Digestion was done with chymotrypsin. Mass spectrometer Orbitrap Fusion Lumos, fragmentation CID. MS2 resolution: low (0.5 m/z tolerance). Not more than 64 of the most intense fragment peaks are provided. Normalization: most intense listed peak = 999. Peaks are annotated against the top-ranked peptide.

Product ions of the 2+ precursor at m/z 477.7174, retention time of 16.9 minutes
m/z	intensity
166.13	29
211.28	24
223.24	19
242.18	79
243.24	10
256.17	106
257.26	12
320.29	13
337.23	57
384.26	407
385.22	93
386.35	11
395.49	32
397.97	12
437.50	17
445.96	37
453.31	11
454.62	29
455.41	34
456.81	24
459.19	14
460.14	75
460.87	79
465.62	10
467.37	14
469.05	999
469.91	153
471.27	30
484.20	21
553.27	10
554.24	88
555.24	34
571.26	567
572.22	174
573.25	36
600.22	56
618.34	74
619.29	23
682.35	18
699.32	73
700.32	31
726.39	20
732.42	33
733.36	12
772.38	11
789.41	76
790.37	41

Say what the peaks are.
y1 +F 166.13
y3 +NG 337.23
y4 +M[Oxidation] 484.20
y5 +S 571.26
y6 +Q 699.32
b3 +AAI 256.17
b4 +Q 384.26
b5 +S 471.27
b6 +M[Oxidation] 618.34
b7 +N 732.42
b8 +G 789.41
y5-NH3 554.24
b6-H2O 600.22
precursor-H2O^2+ 469.05
b4 13C 385.22
y5-NH3 13C 555.24
y5 13C 572.22
b6 13C 619.29
y6 13C 700.32
b7 13C 733.36
b8 13C 790.37

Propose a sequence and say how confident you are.
AAIQSM[Oxidation]NGF (very strong, 99%)

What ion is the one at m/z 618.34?
m/z 618.34 is assigned as b6, that is, the first 6 residues (AAIQSM), charge 1+.

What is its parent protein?
CUGBP Elav-like family member 1 (CELF1, Q92879), residues 457 to 465.

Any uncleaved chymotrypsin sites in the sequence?
None present.